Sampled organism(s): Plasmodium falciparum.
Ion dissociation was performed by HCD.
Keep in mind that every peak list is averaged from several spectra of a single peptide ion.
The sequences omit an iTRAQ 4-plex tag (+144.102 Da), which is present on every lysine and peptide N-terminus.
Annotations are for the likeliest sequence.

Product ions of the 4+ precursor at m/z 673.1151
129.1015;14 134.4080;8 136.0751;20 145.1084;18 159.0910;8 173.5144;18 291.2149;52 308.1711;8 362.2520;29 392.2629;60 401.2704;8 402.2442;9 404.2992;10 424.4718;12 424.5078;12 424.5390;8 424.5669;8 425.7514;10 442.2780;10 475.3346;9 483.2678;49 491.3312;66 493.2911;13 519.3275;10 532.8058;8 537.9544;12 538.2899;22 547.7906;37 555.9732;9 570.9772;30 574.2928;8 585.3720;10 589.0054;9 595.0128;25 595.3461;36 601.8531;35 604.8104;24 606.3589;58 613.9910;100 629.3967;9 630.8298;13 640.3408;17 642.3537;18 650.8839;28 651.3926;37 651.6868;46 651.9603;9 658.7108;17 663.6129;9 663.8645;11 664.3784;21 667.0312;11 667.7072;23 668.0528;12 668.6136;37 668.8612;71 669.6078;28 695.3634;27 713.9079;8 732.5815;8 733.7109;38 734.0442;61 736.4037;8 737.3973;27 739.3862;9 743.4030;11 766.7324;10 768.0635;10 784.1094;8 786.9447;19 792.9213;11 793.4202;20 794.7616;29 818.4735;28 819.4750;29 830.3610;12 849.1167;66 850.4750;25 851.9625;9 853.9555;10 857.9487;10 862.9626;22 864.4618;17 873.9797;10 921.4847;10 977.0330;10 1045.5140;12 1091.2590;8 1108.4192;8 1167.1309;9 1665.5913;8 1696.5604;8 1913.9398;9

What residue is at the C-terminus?
K = lysine.

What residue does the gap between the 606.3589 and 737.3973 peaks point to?
The interval measures 131.0384 and matches methionine (M), residue mass 131.0405.

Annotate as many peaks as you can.
136.08 is Imm-Y, 145.11 is cleaved tag, 291.21 is y1, 308.17 is b1, 392.26 is y2, 425.75 is b5(2+), 483.27 is b6(2+), 491.33 is y3, 537.95 is b10(3+), 538.29 is b10(3+) M+1, 547.79 is b7(2+), 570.98 is b11(3+), 604.81 is b8(2+), 606.36 is y4, 613.99 is b12(3+), 651.69 is b13(3+), 668.61 is parent-H2O(4+), 668.86 is parent-NH3(4+), 695.36 is b14(3+), 733.71 is b15(3+), 734.04 is b15(3+) M+1, 737.40 is y5, 766.73 is b16(3+), 794.76 is y17(3+), 853.96 is y12-H2O(2+), 862.96 is y12(2+), 977.03 is b13(2+)

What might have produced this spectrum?
YVGNKDENMKVELMDVTK (0.99)

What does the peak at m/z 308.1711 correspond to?
The peak at m/z 308.1711 comes from b1, that is, the first residue (Y), charge 1+.

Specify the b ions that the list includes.
b1, b5, b6, b7, b8, b10, b11, b12, b13, b14, b15 and b16.

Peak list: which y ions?
y1, y2, y3, y4, y5, y12 and y17.